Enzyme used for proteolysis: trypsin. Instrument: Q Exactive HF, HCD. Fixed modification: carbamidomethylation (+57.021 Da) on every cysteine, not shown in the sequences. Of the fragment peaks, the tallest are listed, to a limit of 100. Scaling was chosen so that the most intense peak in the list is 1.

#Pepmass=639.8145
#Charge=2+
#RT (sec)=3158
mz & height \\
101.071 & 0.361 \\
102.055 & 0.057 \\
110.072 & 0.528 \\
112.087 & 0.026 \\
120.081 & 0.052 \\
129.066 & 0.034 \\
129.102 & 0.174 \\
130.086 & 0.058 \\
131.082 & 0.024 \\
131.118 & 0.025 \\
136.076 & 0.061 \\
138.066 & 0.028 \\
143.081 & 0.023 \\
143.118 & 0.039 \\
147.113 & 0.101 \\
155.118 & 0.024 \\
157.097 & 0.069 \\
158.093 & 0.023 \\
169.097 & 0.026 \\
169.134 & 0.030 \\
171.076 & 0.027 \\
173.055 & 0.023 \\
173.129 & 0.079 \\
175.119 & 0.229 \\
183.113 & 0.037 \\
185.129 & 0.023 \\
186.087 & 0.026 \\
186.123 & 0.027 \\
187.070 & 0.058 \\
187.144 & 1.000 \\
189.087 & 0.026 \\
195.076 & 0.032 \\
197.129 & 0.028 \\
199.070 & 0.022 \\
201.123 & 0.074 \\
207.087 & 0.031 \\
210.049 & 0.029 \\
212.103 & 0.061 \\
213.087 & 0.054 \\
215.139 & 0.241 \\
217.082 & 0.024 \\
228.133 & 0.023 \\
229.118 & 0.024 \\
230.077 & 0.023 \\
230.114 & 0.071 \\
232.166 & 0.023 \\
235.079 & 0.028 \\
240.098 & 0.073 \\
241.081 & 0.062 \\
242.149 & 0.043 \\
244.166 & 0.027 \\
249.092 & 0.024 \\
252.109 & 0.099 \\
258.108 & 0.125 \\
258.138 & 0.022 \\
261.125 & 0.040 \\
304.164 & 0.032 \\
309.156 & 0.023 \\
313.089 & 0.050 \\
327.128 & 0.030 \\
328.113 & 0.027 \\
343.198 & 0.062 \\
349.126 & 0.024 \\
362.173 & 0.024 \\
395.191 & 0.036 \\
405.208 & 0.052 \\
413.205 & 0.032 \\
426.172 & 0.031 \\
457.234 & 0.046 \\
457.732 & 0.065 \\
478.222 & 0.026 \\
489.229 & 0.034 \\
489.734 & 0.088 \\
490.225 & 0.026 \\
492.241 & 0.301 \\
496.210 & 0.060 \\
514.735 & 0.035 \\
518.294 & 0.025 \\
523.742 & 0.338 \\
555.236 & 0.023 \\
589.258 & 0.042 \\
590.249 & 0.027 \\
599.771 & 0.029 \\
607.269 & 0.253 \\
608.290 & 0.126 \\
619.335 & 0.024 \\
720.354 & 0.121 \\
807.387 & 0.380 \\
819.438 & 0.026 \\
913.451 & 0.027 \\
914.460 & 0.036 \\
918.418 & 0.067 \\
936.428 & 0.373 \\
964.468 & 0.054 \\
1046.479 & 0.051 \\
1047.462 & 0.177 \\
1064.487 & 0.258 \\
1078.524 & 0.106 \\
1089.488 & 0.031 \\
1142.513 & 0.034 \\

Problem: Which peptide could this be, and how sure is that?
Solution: TLQESLDSTER (confidence 0.99)

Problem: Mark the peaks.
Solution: y1 = 175.119 | y2 = 304.164 | y3 = 405.208 | y4 = 492.241 | y5 = 607.269 | y6 = 720.354 | y7 = 807.387 | y8 = 936.428 | y9 = 1064.487 | b2 = 215.139 | b3 = 343.198 | y1-NH3 = 158.093 | y5-H2O = 589.258 | y7-H2O²⁺ = 395.191 | y8-H2O = 918.418 | y9-H2O = 1046.479 | y9-NH3 = 1047.462 | y9-H2O²⁺ = 523.742 | b2-H2O = 197.129 | a2 = 187.144 | int(ST-H2O) = 171.076 | int(SL-CO) = 173.129 | int(SL-H2O) = 183.113 | int(ST) = 189.087 | int(ES-H2O) = 199.070 | int(SL) = 201.123 | int(ES) = 217.082 | int(LD) = 229.118 | int(QE-CO) = 230.114 | int(QE-H2O) = 240.098 | int(LQ) = 242.149 | int(QE) = 258.108 | immonium Q = 101.071 | immonium E = 102.055 | immonium R-NH3 = 112.087

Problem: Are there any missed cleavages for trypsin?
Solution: Zero missed sites.

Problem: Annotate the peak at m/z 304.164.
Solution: For m/z 304.164, the assignment is y2: the last 2 residues (ER), charge 1+.